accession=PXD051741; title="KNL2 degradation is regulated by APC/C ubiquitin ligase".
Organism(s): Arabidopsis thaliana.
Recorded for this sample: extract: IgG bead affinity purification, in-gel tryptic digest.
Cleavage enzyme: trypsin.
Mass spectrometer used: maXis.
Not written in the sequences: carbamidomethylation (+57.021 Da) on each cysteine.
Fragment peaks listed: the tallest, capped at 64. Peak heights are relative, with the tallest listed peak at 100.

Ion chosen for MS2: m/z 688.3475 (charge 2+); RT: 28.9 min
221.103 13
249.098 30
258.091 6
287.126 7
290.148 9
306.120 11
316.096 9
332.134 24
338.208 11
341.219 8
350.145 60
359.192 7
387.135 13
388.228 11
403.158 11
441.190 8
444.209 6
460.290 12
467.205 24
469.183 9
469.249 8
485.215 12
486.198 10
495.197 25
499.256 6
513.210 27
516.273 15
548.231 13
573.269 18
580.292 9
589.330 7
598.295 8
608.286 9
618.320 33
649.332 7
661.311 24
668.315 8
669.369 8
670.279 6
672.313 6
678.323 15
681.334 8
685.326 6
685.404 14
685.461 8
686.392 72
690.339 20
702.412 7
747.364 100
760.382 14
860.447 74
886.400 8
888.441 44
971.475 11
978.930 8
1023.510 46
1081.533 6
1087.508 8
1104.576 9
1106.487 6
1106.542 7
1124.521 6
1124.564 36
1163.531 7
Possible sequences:
1. LVQM(+15.99)GAVIEEDR (0.90)
Calculated mass: 1374.6813 Da; Matched intensity: 14%; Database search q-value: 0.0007; Neutral mass: 1374.680 Da
Matched peaks:
| m/z | ion |
|---|---|
| 290.148 | y(2)+ |
| 341.219 | b(3)+ |
| 548.231 | y(4)+ |
| 573.269 | y(10)-H2O++ |
| 598.295 | b(6)-H2O+ |
| 661.311 | y(5)+ |
| 760.382 | y(6)+ |
| 888.441 | y(8)+ |
| 971.475 | y(9)-CH4SO+ |
| 1163.531 | y(10)+ |